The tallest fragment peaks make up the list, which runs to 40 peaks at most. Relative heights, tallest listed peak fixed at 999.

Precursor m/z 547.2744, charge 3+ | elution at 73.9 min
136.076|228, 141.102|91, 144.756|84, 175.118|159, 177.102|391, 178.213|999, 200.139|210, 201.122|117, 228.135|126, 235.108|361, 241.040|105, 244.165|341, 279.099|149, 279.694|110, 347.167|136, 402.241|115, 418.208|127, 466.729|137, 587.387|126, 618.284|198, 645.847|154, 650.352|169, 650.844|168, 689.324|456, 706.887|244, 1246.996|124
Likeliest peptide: GFDYLLK(gg)AAEAGDR, strong
Mods: a diglycine remnant of ubiquitin on K7
Mass error: +0.7 ppm
Matched intensity: 30%
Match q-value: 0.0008
From protein: Eukaryotic elongation factor 2 kinase (EEF2K, O00418)
Residues: 597-610
Organism: Homo sapiens
Observed mass: 1638.801 Da
Labelled peaks: 689.324 -> y7, 177.102 -> a2, 136.076 -> Imm-Y, 618.284 -> y6, 175.118 -> y1, 347.167 -> y3, 418.208 -> y4

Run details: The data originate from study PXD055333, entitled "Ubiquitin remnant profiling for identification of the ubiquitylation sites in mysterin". The sample derives from Homo sapiens. Experimental condition: strain: HEK293T; material: cells; genotype: mysterin ATPase mutant (K2426A/K2775A) overexpression; extract: K-ε-GG ubiquitin remnant peptide enrichment. The digesting enzyme was trypsin. Data were collected with HCD fragmentation on Orbitrap Fusion Lumos.